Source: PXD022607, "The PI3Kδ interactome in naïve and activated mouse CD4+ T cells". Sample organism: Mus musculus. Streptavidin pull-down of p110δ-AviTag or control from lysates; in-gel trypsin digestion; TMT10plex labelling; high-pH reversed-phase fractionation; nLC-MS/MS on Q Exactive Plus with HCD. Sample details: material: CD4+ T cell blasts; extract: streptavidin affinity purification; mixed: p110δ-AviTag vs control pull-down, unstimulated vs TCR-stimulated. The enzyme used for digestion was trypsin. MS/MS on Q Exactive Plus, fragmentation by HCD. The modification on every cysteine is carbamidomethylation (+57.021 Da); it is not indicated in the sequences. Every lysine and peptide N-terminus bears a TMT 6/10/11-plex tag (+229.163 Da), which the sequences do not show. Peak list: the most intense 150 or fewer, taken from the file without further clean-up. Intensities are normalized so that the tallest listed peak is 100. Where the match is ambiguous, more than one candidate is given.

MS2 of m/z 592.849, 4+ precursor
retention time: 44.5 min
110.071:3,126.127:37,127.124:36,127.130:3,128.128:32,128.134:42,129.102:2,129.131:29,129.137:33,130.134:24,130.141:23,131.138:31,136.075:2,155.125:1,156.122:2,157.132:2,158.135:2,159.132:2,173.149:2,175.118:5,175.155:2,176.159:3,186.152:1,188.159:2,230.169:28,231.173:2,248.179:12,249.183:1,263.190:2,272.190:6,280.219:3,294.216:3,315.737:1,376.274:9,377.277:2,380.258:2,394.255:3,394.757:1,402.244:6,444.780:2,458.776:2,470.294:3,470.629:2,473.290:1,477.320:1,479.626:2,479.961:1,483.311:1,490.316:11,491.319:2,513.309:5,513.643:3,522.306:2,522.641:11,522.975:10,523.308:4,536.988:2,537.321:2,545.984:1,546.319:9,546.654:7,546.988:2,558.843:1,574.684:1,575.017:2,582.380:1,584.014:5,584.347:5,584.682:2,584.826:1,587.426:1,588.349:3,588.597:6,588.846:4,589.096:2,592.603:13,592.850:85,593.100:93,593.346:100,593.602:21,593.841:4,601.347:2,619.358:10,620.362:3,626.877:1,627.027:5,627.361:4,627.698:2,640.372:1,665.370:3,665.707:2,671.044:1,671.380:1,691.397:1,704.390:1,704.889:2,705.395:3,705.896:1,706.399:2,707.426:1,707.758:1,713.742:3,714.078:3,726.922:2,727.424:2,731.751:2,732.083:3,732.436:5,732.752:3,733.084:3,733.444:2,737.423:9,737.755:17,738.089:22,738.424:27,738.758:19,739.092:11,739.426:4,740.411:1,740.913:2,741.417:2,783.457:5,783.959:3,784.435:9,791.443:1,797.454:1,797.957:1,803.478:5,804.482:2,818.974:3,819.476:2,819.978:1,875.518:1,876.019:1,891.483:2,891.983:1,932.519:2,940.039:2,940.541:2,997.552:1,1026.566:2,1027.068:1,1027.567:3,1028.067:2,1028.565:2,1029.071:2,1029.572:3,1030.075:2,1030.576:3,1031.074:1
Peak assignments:
ion	m/z
reporter	126.127
reporter	127.124
reporter	127.130
reporter	128.128
reporter	128.134
reporter	129.131
reporter	129.137
reporter	130.134
reporter	130.141
reporter	131.138
Y immonium	136.075
whole tag	230.169
whole tag+i	231.173
b1(2+)	294.216
y1	376.274
y1+i	377.277
b3(2+)	394.255
b3(2+)+i	394.757
y5(2+)	402.244
b4(2+)	458.776
y2-NH3	473.290
b6(3+)	479.626
b6(3+)+i	479.961
y2	490.316
y2+i	491.319
b7(3+)	522.641
b7(3+)+i	522.975
b7(3+)+2i	523.308
b8(3+)	546.319
b8(3+)+i	546.654
b8(3+)+2i	546.988
b9(3+)	584.014
b9(3+)+i	584.347
b9(3+)+2i	584.682
b1	587.426
precursor-H2O(4+)	588.349
precursor-NH3(4+)	588.597
precursor-NH3(4+)+i	588.846
precursor-NH3(4+)+2i	589.096
precursor(4+)	592.850
precursor(4+)+i	593.100
precursor(4+)+2i	593.346
precursor(4+)+3i	593.602
y3-H2O	601.347
y3	619.358
y3+i	620.362
b10(3+)	627.027
b10(3+)+i	627.361
b10(3+)+2i	627.698
y8(2+)	726.922
y8(2+)+i	727.424
y4	732.436
y4+i	733.444
b7(2+)	783.457
b7(2+)+i	783.959
y9(2+)	791.443
y5	803.478
y5+i	804.482
b8(2+)	818.974
b8(2+)+i	819.476
b8(2+)+2i	819.978
b9(2+)	875.518
b9(2+)+i	876.019
y11(2+)	891.483
y11(2+)+i	891.983
y6	932.519
b10(2+)	940.039
b10(2+)+i	940.541
Sequence: KAEEKYEALENK
Chance of being right: 99%
Not ruled out: none in contention
Mods: only the fixed ones | Chemical formula: C95[13C]16H182N20[15N]4O31 | Monoisotopic mass: 2367.3821 Da | Matched intensity: 73% | Species: Mus musculus | Precursor neutral mass: 2367.367 Da | Stretches of unproven order: A2-E3, K5-Y6